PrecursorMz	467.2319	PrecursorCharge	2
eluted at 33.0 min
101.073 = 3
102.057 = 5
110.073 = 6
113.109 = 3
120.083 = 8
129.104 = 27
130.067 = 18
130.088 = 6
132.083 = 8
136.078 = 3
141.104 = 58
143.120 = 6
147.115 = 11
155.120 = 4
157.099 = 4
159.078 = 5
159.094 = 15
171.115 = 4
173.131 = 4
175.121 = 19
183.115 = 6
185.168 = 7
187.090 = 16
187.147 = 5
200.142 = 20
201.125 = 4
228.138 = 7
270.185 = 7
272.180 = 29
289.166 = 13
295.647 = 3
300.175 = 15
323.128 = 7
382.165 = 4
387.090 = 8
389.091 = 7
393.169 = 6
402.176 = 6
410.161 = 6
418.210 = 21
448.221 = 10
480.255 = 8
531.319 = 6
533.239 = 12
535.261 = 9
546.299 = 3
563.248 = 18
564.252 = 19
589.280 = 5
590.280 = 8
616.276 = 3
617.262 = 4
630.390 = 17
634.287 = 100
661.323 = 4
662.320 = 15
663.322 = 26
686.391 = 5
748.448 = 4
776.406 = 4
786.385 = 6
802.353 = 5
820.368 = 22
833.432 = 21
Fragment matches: imm. E = 102.057, imm. W = 159.094, y1 = 175.121, a2 = 272.180, y2 = 289.166, b2 = 300.175, y6-17^2 = 402.176, y3 = 418.210, y4 = 533.239, y5-18 = 616.276, y5-17 = 617.262, y5 = 634.287, y6-18 = 802.353, y6 = 820.368
ID: LWTDENR, about even; IWTDENR, about even
Leucine and isoleucine cannot be told apart here.

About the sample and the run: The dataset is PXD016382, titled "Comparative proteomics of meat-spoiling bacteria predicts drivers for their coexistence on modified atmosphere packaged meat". The sample: material: bacterial cells; medium: meat simulation medium; time: exponential growth phase. Protein digestion was performed with trypsin. MS2 spectra: HCD, acquired on Q Exactive HF-X.